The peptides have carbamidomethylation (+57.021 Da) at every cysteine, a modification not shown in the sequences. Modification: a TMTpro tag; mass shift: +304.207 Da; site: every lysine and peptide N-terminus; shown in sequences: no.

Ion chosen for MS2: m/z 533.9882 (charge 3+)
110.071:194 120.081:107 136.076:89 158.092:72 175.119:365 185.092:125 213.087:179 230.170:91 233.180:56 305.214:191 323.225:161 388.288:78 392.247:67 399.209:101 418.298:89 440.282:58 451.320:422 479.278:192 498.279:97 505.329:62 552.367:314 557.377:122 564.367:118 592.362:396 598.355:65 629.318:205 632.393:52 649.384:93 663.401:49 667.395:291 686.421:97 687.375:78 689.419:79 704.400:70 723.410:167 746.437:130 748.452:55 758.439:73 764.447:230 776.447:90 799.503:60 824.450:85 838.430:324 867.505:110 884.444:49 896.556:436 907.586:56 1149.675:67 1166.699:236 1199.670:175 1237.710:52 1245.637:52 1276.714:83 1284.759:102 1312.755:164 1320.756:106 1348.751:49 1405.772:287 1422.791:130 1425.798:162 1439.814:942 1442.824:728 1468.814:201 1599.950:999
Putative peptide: ENRPLEVGLLR
P(correct): 99%
Modified residues: only the fixed ones; Formula: C64[13C]7H123N19[15N]2O20; Monoisotopic mass: 1598.9429 Da; Cleavages seen: 8 of 10; Protein's organism: Rattus norvegicus; Precursor neutral mass: 1598.943 Da
Peak assignments: y(1)-NH3 158.092 | y(1) 175.119 | intact tag 305.214 | y(5) 557.377 | y(6) 686.421 | b(3)-NH3 687.375 | b(3) 704.400 | y(7) 799.503 | y(8) 896.556 | y(10)-NH3 1149.675 | y(10) 1166.699 | b(8) 1199.670 | a(9) 1284.759 | b(9) 1312.755 | parent 1599.950

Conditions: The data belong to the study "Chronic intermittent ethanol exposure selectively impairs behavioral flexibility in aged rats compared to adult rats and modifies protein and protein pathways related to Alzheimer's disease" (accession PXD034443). The sample was obtained from Rattus norvegicus. Proteins were digested with trypsin. What were the spectra measured on? Q Exactive HF.